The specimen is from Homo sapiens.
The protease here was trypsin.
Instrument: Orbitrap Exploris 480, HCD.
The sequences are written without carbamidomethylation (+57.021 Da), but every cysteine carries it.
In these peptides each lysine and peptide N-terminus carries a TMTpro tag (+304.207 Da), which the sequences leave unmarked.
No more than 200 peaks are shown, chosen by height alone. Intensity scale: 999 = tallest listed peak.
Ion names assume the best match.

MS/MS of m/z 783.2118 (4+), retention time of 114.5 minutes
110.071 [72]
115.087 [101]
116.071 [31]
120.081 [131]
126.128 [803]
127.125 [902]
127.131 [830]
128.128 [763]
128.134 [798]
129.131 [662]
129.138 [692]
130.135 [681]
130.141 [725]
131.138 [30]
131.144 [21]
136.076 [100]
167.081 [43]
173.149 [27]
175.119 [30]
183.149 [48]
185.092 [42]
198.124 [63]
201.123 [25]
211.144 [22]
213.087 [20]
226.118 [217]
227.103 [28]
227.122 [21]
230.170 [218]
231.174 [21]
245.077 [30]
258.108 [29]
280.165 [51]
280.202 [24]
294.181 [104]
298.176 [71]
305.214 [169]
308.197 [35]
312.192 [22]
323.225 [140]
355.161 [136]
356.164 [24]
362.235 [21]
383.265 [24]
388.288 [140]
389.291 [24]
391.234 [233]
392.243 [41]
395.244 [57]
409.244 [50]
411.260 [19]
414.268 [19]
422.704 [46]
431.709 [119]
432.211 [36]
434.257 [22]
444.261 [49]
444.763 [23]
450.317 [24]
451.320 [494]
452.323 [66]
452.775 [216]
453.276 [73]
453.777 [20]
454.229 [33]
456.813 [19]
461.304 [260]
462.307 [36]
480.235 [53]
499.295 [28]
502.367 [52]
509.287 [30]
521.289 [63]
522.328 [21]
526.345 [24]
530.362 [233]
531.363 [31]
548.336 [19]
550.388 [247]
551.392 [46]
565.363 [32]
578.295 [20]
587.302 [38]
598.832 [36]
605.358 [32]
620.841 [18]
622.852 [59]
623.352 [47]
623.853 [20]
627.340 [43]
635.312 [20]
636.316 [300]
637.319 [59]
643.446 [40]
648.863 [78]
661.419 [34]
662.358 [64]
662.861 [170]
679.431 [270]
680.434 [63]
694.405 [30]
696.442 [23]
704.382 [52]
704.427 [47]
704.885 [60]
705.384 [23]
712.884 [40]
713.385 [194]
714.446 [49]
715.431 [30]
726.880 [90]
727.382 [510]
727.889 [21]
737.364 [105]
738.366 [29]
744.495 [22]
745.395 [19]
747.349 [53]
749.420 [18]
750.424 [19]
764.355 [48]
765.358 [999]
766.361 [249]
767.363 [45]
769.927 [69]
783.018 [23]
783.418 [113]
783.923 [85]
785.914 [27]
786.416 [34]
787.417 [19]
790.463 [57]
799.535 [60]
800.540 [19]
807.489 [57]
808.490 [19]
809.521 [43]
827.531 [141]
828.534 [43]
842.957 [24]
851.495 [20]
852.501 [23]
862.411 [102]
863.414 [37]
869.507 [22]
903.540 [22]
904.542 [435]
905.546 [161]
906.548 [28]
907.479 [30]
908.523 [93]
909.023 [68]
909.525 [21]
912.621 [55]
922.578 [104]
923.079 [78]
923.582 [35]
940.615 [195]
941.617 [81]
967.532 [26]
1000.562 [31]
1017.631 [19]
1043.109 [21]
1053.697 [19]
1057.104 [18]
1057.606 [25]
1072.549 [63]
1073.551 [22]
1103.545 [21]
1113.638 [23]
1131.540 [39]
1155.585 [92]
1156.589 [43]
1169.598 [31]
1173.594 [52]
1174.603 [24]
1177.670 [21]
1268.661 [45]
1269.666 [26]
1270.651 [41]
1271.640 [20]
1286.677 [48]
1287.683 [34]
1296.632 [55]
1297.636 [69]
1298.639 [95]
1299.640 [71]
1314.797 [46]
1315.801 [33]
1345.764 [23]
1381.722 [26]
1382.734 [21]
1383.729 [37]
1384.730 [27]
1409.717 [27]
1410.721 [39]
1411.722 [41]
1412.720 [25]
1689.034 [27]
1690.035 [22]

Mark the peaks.
126.128,tag reporter
127.125,tag reporter
127.131,tag reporter
128.128,tag reporter
128.134,tag reporter
129.131,tag reporter
129.138,tag reporter
130.135,tag reporter
130.141,tag reporter
131.138,tag reporter
131.144,tag reporter
167.081,internal PS-H2O
183.149,internal PL-CO
185.092,internal PS
198.124,internal PQ-CO
201.123,internal SL
211.144,internal PL
226.118,internal PQ
227.103,internal EP
227.122,internal PQ+i
245.077,internal ED
258.108,internal QE
280.165,internal PSL-H2O
294.181,internal PLT-H2O
298.176,internal PSL
305.214,cleaved tag
308.197,internal PPL
312.192,internal PLT
355.161,internal PQE
356.164,internal PQE+i
392.243,b1
395.244,y4-H2O^2
409.244,internal PPLT
411.260,internal PSLI
444.261,y5-NH3^2
444.763,y5-NH3^2+i
451.320,y1
452.323,y1+i
452.775,y5^2
453.276,y5^2+i
453.777,y5^2+2i
454.229,internal PQEV
502.367,internal PK-CO
521.289,b2
522.328,internal PPLTL
530.362,internal PK
531.363,internal PK+i
550.388,y2
551.392,y2+i
636.316,b3
637.319,b3+i
643.446,internal LPK
661.419,y3-H2O
679.431,y3
680.434,y3+i
714.446,internal PKPS
737.364,a4
738.366,a4+i
744.495,internal TLPK
747.349,b4-H2O
765.358,b4
766.361,b4+i
767.363,b4+2i
790.463,y4-NH3
807.489,y4
808.490,y4+i
827.531,internal PKPSL
828.534,internal PKPSL+i
862.411,b5
863.414,b5+i
904.542,y5
905.546,y5+i
906.548,y5+2i
908.523,b11^2
909.023,b11^2+i
909.525,b11^2+2i
922.578,y11^2
923.079,y11^2+i
923.582,y11^2+2i
940.615,internal PKPSLI
941.617,internal PKPSLI+i
1000.562,b13^2
1017.631,y6
1057.104,b14^2
1057.606,b14^2+i
1072.549,b7
1073.551,b7+i
1113.638,b15^2
1155.585,b8-H2O
1156.589,b8-H2O+i
1173.594,b8
1174.603,b8+i
1268.661,b9-H2O
1269.666,b9-H2O+i
1286.677,b9
1287.683,b9+i
1314.797,y9
1315.801,y9+i
1383.729,b10
1384.730,b10+i

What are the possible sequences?
SEDEPPLTLPKPSLIPQEVK, secure, 99%